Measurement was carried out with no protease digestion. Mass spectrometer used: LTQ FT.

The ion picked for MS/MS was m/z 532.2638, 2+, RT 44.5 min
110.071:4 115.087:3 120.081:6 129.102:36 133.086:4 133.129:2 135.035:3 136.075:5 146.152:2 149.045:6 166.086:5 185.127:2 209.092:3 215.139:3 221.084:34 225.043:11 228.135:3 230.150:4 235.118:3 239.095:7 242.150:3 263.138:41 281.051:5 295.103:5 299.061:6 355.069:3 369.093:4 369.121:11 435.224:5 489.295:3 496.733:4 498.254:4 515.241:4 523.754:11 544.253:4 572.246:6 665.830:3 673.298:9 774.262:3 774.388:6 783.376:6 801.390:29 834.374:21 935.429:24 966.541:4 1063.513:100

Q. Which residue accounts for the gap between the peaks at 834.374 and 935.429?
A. They sit 101.055 apart, and that matches threonine (T) (residue mass 101.048).

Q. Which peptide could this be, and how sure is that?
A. KTFGETHPF
Assignment confidence: 95%
Not ruled out: n/a

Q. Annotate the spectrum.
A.
mz,ion
166.086,y1
263.138,y2
834.374,y7
935.429,y8
230.150,b2
801.390,b7
783.376,b7-H2O
523.754,p-NH3 2+
1063.513,p
110.071,imm(H)
120.081,imm(F)

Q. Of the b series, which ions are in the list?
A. b2 and b7.